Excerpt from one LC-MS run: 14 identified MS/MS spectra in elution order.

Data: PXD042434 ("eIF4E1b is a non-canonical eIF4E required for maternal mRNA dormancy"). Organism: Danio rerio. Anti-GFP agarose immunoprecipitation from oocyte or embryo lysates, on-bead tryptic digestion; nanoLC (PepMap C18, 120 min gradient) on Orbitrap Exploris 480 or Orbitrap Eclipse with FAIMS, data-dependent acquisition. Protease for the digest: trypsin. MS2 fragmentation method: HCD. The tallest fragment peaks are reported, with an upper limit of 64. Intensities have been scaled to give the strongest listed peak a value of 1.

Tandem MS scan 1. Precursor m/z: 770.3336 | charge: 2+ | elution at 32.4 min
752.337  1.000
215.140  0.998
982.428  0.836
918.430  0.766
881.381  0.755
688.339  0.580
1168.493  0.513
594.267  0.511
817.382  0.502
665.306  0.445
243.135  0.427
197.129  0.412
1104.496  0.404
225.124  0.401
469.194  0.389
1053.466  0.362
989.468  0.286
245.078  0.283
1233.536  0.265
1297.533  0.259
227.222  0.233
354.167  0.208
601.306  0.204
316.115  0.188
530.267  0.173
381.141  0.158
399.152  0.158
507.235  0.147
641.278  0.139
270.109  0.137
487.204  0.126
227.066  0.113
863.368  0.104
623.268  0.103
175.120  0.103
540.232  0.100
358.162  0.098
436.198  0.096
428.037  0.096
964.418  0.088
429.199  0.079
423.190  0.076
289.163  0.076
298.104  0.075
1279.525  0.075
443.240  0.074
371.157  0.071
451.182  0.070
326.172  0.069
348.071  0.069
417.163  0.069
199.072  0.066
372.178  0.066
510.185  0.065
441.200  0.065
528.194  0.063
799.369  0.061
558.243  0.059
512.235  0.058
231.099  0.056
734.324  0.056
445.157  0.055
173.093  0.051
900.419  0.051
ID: ELEDATESASAM(ox)NR
How sure: 99%
Mods: oxidation on M12 | Theoretical neutral mass: 1538.6519 Da | Protein match: Myosin-9a isoform X1 (myh9a, A0A8M2BD16) | Taxon: Danio rerio
Fragment matches: 175.120 y1, 289.163 y2, 436.198 y3, 507.235 y4, 594.267 y5, 665.306 y6, 752.337 y7, 881.381 y8, 982.428 y9, 1053.466 y10, 1168.493 y11, 1297.533 y12, 243.135 b2, 372.178 b3, 487.204 b4, 558.243 b5, 443.240 y4-CH4SO, 530.267 y5-CH4SO, 601.306 y6-CH4SO, 688.339 y7-CH4SO, 734.324 y7-H2O, 817.382 y8-CH4SO, 863.368 y8-H2O, 918.430 y9-CH4SO, 964.418 y9-H2O, 989.468 y10-CH4SO, 1104.496 y11-CH4SO, 1233.536 y12-CH4SO, 1279.525 y12-H2O, 225.124 b2-H2O, 354.167 b3-H2O, 469.194 b4-H2O, 540.232 b5-H2O, 641.278 b6-H2O, 215.140 a2, 173.093 int(AT), 227.066 int(ED-H2O), 231.099 int(TE), 245.078 int(ED), 298.104 int(EDA-H2O), 316.115 int(EDA), 358.162 int(LED), 417.163 int(EDAT), 429.199 int(LEDA)

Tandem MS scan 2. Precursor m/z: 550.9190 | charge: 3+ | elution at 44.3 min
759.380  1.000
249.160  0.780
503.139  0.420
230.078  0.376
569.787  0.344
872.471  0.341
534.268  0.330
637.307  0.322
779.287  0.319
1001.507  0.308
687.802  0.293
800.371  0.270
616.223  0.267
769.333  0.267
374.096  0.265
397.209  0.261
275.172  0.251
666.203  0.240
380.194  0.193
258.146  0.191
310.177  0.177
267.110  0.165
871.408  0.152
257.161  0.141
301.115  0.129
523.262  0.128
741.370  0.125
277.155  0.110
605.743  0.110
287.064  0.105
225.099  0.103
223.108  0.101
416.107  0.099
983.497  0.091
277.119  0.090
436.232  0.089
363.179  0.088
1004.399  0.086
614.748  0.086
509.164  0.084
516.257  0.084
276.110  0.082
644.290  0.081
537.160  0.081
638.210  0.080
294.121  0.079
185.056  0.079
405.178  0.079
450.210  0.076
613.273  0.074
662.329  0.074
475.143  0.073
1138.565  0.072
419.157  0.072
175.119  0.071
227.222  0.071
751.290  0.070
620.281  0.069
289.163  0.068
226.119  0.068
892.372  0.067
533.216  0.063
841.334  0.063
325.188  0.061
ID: LYSC[+45.9877]HELPQHSYK
How sure: 90%
Fragment matches: 310.177 y2, 397.209 y3, 534.268 y4, 662.329 y5, 759.380 y6, 380.194 y6++, 872.471 y7, 1001.507 y8, 1138.565 y9, 569.787 y9++, 644.290 y10++, 687.802 y11++, 769.333 y12++, 277.155 b2, 779.287 b6, 892.372 b7, 516.257 y4-H2O, 741.370 y6-H2O, 983.497 y8-H2O, 249.160 a2, 751.290 a6, 225.099 int(HS), 226.119 int(PQ), 267.110 int(HE), 287.064 int(C[+45.9877]H), 363.179 int(PQH), 374.096 int(SC[+45.9877]H), 416.107 int(C[+45.9877]HE), 450.210 int(PQHS), 503.139 int(SC[+45.9877]HE), 537.160 int(YSC[+45.9877]H), 613.273 int(PQHSY)

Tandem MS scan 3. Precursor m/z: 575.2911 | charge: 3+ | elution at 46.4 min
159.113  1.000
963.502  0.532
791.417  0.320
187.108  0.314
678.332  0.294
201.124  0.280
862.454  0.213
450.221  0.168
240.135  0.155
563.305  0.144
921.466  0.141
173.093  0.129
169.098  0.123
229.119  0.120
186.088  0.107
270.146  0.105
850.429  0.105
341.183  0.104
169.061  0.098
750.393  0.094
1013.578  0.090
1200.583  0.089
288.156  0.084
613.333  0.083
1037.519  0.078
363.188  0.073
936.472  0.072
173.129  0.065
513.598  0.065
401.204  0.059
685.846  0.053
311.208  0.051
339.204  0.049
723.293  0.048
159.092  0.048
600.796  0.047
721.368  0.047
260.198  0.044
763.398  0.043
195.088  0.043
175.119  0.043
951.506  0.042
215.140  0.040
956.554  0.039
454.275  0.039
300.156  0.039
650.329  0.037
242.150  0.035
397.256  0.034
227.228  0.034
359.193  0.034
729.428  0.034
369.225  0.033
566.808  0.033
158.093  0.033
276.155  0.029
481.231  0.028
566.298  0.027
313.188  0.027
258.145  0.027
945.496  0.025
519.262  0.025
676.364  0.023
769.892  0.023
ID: ANPAAVYTWHSEHLK
How sure: 99%
Mods: none | Theoretical neutral mass: 1722.8478 Da | Protein match: Vascular cell adhesion protein 1 isoform X1 (si:ch211-74m13.1, A0AB32TNT1) | Taxon: Danio rerio
Fragment matches: 260.198 y2, 397.256 y3, 613.333 y5, 750.393 y6, 936.472 y7, 1037.519 y8, 519.262 y8++, 1200.583 y9, 600.796 y9++, 650.329 y10++, 685.846 y11++, 721.368 y12++, 769.892 y13++, 513.598 y13+++, 186.088 b2, 169.061 b2-NH3, 158.093 a2, 159.092 imm W

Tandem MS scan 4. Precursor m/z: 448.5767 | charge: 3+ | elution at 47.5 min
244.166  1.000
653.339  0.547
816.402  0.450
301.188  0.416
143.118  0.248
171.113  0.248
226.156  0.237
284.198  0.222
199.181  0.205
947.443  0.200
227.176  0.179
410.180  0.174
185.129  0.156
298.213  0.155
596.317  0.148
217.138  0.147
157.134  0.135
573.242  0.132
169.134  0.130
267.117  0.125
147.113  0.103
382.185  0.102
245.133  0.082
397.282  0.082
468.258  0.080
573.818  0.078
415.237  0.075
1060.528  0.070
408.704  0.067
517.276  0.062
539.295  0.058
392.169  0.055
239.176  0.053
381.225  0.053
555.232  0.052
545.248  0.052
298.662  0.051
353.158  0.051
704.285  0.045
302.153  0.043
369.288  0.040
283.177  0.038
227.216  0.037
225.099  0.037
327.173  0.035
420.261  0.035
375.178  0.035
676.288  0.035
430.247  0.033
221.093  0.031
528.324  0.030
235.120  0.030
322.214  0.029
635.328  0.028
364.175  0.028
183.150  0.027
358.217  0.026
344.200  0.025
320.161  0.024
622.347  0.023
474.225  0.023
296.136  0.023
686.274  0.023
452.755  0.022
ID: VAILMYGGASHPK
How sure: 99%
Mods: none | Theoretical neutral mass: 1342.7067 Da | Protein match: Uncharacterized protein col28a2b (col28a2b, A0AC58JT59) | Taxon: Danio rerio
Fragment matches: 147.113 y1, 244.166 y2, 381.225 y3, 468.258 y4, 539.295 y5, 596.317 y6, 298.662 y6++, 653.339 y7, 327.173 y7++, 816.402 y8, 408.704 y8++, 947.443 y9, 474.225 y9++, 1060.528 y10, 171.113 b2, 284.198 b3, 397.282 b4, 528.324 b5, 226.156 y2-H2O, 635.328 y7-H2O, 143.118 a2, 369.288 a4, 157.134 int(AI-CO), 185.129 int(AI), 199.181 int(IL-CO), 217.138 int(LM-CO), 221.093 int(YG), 225.099 int(SH), 227.176 int(IL), 235.120 int(HP), 245.133 int(LM), 296.136 int(ASH), 298.213 int(AIL), 353.158 int(GASH), 358.217 int(ILM)

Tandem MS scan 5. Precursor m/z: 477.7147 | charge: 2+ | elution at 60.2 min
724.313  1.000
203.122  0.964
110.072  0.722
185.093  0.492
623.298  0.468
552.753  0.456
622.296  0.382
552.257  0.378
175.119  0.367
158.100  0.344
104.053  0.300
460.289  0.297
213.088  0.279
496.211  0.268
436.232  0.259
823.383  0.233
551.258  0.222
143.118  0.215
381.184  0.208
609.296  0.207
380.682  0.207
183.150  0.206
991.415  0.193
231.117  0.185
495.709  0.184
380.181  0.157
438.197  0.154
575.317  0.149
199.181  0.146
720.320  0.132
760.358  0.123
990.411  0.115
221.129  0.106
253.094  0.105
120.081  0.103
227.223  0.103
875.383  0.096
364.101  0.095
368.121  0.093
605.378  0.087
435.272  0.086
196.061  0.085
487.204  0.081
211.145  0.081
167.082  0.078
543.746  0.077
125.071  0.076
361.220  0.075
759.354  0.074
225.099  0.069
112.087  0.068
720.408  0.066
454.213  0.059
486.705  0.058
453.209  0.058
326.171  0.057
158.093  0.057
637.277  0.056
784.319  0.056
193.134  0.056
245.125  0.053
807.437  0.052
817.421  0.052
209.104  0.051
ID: MVC[+45.9877]DVVSR
How sure: 90%
Protein match: Guanine nucleotide-binding protein G(o) subunit alpha (gnao1a, F8W442) | Taxon: Danio rerio
Fragment matches: 175.119 y1, 361.220 y3, 460.289 y4, 575.317 y5, 724.313 y6, 823.383 y7, 231.117 b2, 158.093 y1-NH3, 245.125 y2-NH3, 203.122 a2, 364.101 int(VC[+45.9877]D), 104.053 imm M, 112.087 imm R-NH3
Probably mixed in: DPLLDDHADFNR (3+), giving 213.088 b2, 326.171 b3, 436.232 y3, 551.258 y4, 622.296 y5, 759.354 y6

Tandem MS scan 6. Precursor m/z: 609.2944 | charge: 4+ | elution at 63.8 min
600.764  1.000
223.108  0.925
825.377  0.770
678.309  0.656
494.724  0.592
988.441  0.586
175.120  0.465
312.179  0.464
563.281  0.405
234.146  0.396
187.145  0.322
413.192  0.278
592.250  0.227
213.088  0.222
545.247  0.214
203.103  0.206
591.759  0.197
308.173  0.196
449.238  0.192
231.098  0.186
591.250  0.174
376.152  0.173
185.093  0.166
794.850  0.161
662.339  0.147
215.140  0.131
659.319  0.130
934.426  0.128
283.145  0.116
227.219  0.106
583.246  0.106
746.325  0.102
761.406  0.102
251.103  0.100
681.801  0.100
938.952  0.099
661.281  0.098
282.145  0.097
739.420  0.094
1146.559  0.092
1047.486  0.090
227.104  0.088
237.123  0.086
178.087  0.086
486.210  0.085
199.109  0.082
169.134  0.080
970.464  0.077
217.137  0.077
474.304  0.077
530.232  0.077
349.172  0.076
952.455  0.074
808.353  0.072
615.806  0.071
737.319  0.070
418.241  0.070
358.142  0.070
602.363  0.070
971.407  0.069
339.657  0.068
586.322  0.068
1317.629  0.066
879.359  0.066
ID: SYAVHPESVFSTGSSHVAELDSK
How sure: 90%
Mods: none | Theoretical neutral mass: 2433.1448 Da | Protein match: Supervillin a isoform 1 (svila, A0AB13ABN4) | Taxon: Danio rerio
Fragment matches: 234.146 y2, 349.172 y3, 662.339 y6, 761.406 y7, 615.806 y12++, 1317.629 y13, 659.319 y13++, 938.952 y18++, 251.103 b2, 970.464 b9, 952.455 b9-H2O, 223.108 a2
Probably mixed in: AGKDITFNPEDDDYDHQLSVR (4+), giving 175.120 y1, 474.304 y4, 586.322 b6, 602.363 y5, 739.420 y6

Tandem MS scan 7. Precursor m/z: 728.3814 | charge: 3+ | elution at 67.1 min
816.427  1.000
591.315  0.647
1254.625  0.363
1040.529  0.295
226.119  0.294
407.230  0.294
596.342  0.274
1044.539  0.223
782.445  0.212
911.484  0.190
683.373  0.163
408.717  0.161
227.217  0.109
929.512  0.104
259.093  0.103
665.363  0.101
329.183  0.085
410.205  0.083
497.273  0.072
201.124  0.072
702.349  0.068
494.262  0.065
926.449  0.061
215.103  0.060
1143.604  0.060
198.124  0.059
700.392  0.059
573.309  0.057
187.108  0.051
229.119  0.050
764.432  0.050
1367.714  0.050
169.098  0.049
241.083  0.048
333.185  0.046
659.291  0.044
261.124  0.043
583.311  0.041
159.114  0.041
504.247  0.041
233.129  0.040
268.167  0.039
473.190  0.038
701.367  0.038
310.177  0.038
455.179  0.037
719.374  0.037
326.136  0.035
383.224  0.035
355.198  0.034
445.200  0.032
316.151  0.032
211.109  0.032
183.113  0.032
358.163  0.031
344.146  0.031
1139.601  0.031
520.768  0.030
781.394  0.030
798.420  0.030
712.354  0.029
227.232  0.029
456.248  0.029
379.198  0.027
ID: KAEPAVSVEEVDIPQPSPYK
How sure: 99%
Mods: none | Theoretical neutral mass: 2182.1158 Da | Protein match: Ribosome-binding protein 1b isoform X1 (rrbp1b, A0AC58IEV4) | Taxon: Danio rerio
Fragment matches: 310.177 y2, 407.230 y3, 494.262 y4, 591.315 y5, 719.374 y6, 816.427 y7, 408.717 y7++, 929.512 y8, 1044.539 y9, 1143.604 y10, 329.183 b3, 497.273 b5, 596.342 b6, 683.373 b7, 782.445 b8, 911.484 b9, 456.248 b9++, 1040.529 b10, 520.768 b10++, 1139.601 b11, 1254.625 b12, 1367.714 b13, 573.309 y5-H2O, 701.367 y6-H2O, 702.349 y6-NH3, 798.420 y7-H2O, 183.113 b2-NH3, 665.363 b7-H2O, 333.185 b7-H2O++, 764.432 b8-H2O, 159.114 int(VS-CO), 169.098 int(PA), 187.108 int(VS), 198.124 int(PQ-CO), 201.124 int(VE-CO), 211.109 int(VE-H2O), 215.103 int(VD), 226.119 int(PQ), 229.119 int(VE), 233.129 int(PY-CO), 241.083 int(EE-H2O), 259.093 int(EE), 261.124 int(PY), 268.167 int(PAV), 316.151 int(SVE), 326.136 int(EVD-H2O), 344.146 int(EVD), 355.198 int(PAVS), 358.163 int(VEE), 410.205 int(PQPS), 473.190 int(EEVD), 583.311 int(PAVSVE)

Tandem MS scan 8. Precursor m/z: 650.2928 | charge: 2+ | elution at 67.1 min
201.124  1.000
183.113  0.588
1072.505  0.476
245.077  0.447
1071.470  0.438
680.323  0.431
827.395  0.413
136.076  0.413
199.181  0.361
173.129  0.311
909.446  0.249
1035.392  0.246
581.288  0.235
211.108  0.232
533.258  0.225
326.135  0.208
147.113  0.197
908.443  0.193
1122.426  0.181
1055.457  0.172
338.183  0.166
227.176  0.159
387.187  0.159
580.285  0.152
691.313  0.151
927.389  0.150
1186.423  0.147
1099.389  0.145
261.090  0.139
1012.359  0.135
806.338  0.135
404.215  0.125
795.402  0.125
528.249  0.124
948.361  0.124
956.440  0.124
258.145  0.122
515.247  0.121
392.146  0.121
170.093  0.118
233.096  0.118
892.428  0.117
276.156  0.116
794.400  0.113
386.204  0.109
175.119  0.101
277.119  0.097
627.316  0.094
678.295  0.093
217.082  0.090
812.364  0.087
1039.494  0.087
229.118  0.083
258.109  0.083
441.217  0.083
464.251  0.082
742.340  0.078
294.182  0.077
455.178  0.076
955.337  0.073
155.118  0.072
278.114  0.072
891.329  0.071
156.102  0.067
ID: EVDEFFEQEK
How sure: 99%
Mods: none | Theoretical neutral mass: 1298.5667 Da | Protein match: Sorting nexin (snx5, Q803H8) | Taxon: Danio rerio
Fragment matches: 147.113 y1, 276.156 y2, 404.215 y3, 533.258 y4, 680.323 y5, 827.395 y6, 956.440 y7, 1071.470 y8, 229.118 b2, 258.145 y2-H2O, 386.204 y3-H2O, 387.187 y3-NH3, 515.247 y4-H2O, 211.108 b2-H2O, 326.135 b3-H2O, 455.178 b4-H2O, 201.124 a2, 392.146 int(DEF)

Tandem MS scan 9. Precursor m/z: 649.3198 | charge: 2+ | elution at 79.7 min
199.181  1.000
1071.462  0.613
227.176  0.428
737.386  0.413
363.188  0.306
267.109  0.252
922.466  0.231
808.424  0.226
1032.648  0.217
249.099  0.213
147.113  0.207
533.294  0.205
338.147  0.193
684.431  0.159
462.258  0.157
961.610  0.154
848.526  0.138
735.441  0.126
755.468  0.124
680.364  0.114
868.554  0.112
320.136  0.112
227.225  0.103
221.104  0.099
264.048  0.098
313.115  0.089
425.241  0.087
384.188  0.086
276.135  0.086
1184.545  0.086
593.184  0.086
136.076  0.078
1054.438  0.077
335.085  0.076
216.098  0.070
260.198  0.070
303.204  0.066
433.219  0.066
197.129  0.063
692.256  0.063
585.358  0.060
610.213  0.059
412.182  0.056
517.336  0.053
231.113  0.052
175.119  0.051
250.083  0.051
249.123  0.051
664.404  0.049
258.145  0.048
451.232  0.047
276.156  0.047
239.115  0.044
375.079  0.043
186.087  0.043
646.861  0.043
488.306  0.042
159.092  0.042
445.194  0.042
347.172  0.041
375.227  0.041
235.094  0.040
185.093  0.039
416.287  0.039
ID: LLC[+45.9877]NAGFAVSEK
How sure: 90%
Fragment matches: 147.113 y1, 276.156 y2, 363.188 y3, 462.258 y4, 533.294 y5, 680.364 y6, 737.386 y7, 808.424 y8, 922.466 y9, 1071.462 y10, 1184.545 y11, 227.176 b2, 258.145 y2-H2O, 1054.438 y10-NH3, 199.181 a2, 186.087 int(NA), 264.048 int(C[+45.9877]N), 276.135 int(AGF), 335.085 int(C[+45.9877]NA), 347.172 int(AGFA)
Probably mixed in: EHALLAFTLGVK (2+), giving 267.109 b2, 303.204 y3, 338.147 b3, 416.287 y4, 451.232 b4, 517.336 y5, 664.404 y6, 735.441 y7, 848.526 y8, 961.610 y9, 1032.648 y10

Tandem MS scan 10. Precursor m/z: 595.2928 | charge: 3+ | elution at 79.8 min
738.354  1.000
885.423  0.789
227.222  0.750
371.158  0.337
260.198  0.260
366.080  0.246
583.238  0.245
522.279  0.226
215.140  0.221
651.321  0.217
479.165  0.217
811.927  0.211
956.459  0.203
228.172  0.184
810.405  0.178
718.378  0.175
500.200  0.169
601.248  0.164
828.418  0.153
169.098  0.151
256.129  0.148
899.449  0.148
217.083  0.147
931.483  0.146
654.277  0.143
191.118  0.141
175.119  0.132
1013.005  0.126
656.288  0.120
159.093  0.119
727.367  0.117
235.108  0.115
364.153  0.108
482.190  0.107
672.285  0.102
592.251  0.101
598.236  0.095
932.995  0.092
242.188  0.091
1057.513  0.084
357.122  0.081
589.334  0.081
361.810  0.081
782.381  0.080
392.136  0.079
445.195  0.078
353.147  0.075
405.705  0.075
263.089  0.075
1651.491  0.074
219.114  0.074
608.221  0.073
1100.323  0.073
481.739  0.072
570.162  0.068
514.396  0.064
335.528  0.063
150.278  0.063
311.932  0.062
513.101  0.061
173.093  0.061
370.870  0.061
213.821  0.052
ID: VKPASDETAFSEC[+45.9877]LLK
How sure: 90%
Protein match: Interleukin enhancer-binding factor 2 homolog (ilf2, Q6NZ06) | Taxon: Danio rerio
Fragment matches: 260.198 y2, 522.279 y4, 651.321 y5, 738.354 y6, 885.423 y7, 956.459 y8, 1057.513 y9, 228.172 b2, 727.367 b7, 828.418 b8, 899.449 b9, 242.188 y2-H2O, 810.405 b8-H2O, 405.705 b8-H2O++, 256.129 int(PAS), 364.153 int(FSE), 366.080 int(SEC[+45.9877]), 371.158 int(PASD), 479.165 int(SEC[+45.9877]L), 500.200 int(PASDE), 601.248 int(PASDET)

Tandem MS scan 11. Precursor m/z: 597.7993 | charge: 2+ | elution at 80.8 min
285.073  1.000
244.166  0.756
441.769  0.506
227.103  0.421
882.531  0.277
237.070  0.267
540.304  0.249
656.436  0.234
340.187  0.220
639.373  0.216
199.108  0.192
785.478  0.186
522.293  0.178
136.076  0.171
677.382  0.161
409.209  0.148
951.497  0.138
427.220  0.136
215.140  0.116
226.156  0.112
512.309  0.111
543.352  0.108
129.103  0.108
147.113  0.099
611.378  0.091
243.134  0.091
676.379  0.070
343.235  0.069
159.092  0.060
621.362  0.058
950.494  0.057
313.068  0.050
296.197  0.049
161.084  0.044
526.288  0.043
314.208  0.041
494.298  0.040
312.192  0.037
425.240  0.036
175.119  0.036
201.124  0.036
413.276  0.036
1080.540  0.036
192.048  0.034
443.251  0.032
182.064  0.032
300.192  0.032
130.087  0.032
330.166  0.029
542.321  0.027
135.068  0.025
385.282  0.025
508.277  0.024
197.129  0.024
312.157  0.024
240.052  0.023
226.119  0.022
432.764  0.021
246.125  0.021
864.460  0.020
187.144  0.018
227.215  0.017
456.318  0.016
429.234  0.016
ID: C[+45.9877]YPEISLVPK
How sure: 90%
Protein match: Uncharacterized protein LOC571939 precursor (LRBL, A7MBZ3) | Taxon: Danio rerio
Fragment matches: 147.113 y1, 244.166 y2, 343.235 y3, 456.318 y4, 543.352 y5, 656.436 y6, 785.478 y7, 882.531 y8, 441.769 y8++, 313.068 b2, 129.103 y1-H2O, 130.087 y1-NH3, 226.156 y2-H2O, 432.764 y8-H2O++, 285.073 a2, 197.129 int(VP), 199.108 int(PE-CO), 201.124 int(IS), 215.140 int(EI-CO), 227.103 int(PE), 243.134 int(EI), 296.197 int(ISL-H2O), 300.192 int(SLV), 312.157 int(EIS-H2O), 314.208 int(ISL), 330.166 int(EIS), 340.187 int(PEI), 413.276 int(ISLV), 427.220 int(PEIS), 443.251 int(EISL), 540.304 int(PEISL), 639.373 int(PEISLV), 136.076 imm Y

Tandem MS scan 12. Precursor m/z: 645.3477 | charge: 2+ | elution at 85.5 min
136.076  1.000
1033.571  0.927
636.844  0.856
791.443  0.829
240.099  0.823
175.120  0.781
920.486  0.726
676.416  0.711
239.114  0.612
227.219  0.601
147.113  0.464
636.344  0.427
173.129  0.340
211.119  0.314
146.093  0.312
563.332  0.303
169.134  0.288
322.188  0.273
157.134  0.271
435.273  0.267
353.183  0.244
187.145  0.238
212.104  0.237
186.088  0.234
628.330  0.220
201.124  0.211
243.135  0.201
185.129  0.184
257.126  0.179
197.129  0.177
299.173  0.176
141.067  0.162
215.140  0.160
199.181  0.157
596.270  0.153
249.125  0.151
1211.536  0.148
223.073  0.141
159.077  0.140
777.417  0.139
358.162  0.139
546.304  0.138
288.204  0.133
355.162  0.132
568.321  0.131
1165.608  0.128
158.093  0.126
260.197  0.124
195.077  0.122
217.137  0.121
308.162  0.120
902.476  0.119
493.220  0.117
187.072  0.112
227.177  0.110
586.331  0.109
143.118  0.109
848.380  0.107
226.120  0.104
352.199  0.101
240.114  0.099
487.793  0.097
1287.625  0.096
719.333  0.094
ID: QQLEDLQLFR
How sure: 99%
Mods: none | Theoretical neutral mass: 1288.6776 Da | Protein match: Pseudouridylate synthase 7 homolog isoform X1 (pus7, A0AC58IUX6) | Taxon: Danio rerio
Fragment matches: 175.120 y1, 322.188 y2, 435.273 y3, 563.332 y4, 676.416 y5, 791.443 y6, 920.486 y7, 1033.571 y8, 257.126 b2, 158.093 y1-NH3, 546.304 y4-NH3, 902.476 y7-H2O, 239.114 b2-H2O, 240.099 b2-NH3, 352.199 b3-H2O, 353.183 b3-NH3, 596.270 b5-H2O, 636.344 precursor-H2O++, 215.140 int(LE-CO), 243.135 int(LE), 358.162 int(LED)

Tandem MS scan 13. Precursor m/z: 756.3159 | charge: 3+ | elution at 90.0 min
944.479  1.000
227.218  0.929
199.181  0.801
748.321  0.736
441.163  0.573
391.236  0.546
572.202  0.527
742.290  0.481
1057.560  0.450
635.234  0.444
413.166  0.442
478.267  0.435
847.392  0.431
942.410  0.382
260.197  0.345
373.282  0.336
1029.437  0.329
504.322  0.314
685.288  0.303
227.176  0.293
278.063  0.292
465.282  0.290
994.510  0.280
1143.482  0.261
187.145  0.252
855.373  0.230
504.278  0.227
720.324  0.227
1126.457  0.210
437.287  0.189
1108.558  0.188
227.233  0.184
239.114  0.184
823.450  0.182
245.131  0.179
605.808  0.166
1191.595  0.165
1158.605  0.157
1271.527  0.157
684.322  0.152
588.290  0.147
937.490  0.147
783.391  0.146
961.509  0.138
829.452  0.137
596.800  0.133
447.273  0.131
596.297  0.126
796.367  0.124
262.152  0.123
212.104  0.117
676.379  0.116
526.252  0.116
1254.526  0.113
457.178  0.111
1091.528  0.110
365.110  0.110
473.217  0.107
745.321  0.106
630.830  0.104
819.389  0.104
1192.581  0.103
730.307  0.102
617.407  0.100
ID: M[+15.9949]KDDEIVC[+45.9877]QNSSLC[+45.9877]DSPFK
How sure: 90%
Protein match: inorganic diphosphatase (ppa2, A0A0R4IRJ2) | Taxon: Danio rerio
Fragment matches: 391.236 y3, 478.267 y4, 742.290 y6, 855.373 y7, 942.410 y8, 1029.437 y9, 1143.482 y10, 1271.527 y11, 635.234 b5, 748.321 b6, 847.392 b7, 1126.457 y10-NH3, 1254.526 y11-NH3, 684.322 b6-CH4SO, 730.307 b6-H2O, 783.391 b7-CH4SO, 720.324 a6, 819.389 a7

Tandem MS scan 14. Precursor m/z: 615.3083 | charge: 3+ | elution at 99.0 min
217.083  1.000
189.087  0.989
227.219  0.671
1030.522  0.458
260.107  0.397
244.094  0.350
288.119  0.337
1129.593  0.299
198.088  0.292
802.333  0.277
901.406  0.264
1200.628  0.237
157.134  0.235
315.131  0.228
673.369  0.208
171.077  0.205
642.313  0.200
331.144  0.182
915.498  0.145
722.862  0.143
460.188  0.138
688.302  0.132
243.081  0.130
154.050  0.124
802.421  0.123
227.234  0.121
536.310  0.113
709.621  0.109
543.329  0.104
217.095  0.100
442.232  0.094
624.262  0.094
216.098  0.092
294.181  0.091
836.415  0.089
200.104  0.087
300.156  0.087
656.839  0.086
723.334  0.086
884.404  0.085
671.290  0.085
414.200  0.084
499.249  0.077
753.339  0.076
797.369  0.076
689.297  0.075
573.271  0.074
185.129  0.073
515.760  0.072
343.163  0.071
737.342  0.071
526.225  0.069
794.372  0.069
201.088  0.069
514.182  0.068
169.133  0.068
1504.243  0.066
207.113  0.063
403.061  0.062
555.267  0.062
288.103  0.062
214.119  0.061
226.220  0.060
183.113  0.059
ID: SEALDQAVDIEHEIFK
How sure: 99%
Mods: none | Theoretical neutral mass: 1842.9000 Da | Protein match: ATP-dependent DNA helicase Q5 isoform X1 (recql5, A0AC58J4E8) | Taxon: Danio rerio
Fragment matches: 294.181 y2, 536.310 y4, 673.369 y5, 915.498 y7, 1030.522 y8, 515.760 y8++, 1129.593 y9, 1200.628 y10, 217.083 b2, 288.119 b3, 797.369 b8-NH3, 189.087 a2, 300.156 int(ALD), 315.131 int(DQA), 414.200 int(DQAV)